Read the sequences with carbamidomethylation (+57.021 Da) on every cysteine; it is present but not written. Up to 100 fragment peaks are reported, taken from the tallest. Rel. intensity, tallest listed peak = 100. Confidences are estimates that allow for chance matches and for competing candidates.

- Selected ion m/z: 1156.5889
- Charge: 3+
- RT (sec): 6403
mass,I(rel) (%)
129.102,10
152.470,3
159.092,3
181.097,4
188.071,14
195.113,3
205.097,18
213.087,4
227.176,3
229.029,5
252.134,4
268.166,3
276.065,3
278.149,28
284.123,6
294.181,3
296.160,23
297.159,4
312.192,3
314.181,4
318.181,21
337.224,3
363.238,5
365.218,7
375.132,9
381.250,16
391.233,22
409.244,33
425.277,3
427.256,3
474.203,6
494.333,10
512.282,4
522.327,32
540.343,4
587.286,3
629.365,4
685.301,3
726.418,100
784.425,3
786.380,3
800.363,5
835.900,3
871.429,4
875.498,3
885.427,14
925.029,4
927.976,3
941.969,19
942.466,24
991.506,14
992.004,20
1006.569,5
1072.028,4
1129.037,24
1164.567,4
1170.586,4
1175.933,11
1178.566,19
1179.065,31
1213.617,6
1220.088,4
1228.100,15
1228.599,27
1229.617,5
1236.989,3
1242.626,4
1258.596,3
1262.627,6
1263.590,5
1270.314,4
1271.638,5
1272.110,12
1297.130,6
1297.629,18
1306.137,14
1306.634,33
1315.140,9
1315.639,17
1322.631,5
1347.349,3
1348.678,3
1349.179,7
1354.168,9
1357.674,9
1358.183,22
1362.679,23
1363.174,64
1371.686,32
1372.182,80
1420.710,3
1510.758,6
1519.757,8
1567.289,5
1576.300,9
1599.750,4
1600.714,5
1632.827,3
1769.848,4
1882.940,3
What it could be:
* KNAPTPQEFREGEDAVIVCDVVSSLPPTIIW	99%
PTMs: only the fixed ones; Mass error: +0.2 ppm; Intensity explained: 74%; Cleavages seen: 15 of 30; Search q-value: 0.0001; Protein's organism: Homo sapiens; Stretches of unproven order: K1-A3, P4-T5, P6-D14, C19-D20, P27-I29
What each peak is: 726.418 [y6]; 1372.182 [b25²⁺+i]; 1363.174 [b25-NH3²⁺]; 409.244 [LPPT internal]; 1306.634 [b24-NH3²⁺]; 522.327 [PPTII internal]; 1371.686 [b25²⁺]; 1179.065 [b21²⁺+i]; 278.149 [PTP-H2O internal]; 1228.599 [b22²⁺+i]; 942.466 [b17²⁺+i]; 1129.037 [b20²⁺]; 1362.679 [b25-H2O²⁺]; 296.160 [PTP internal]; 1358.183 [y24-NH3²⁺+i]; 318.181 [y2]; 992.004 [b18²⁺+i]; 1178.566 [b21²⁺]; 941.969 [b17²⁺]; 205.097 [y1]; 1315.639 [b24²⁺+i]; 1228.100 [b22²⁺]; 885.427 [b16²⁺]; 1306.137 [b24-H2O²⁺]; 991.506 [b18²⁺]; 1315.140 [b24²⁺]; 375.132 [VCD internal]; 1357.674 [y24-NH3²⁺]; 474.203 [VCDV internal]; 1510.758 [b28-NH3²⁺]; 1262.627 [b23-H2O²⁺]; 800.363 [b14²⁺]; 1567.289 [b29-NH3²⁺]; 1599.750 [b14]; 297.159 [b3-NH3]; 629.365 [y5]; 512.282 [b5]; 1769.848 [b16]; 314.181 [b3]; 159.092 [imm W]; 312.192 [PTI internal]; 835.900 [b15²⁺]; 195.113 [PP internal]; 1882.940 [b17]; 227.176 [II internal]; 294.181 [PTI-H2O internal]; 425.277 [PTII internal]; 276.065 [CD internal]

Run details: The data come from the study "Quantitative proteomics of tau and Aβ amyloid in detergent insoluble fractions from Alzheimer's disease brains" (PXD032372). Taxon: Homo sapiens. Sample details: material: frontal cortex; clinical group: Alzheimer's disease. Peptides were produced with Lys-N as the protease. Instrument: Orbitrap Eclipse, HCD.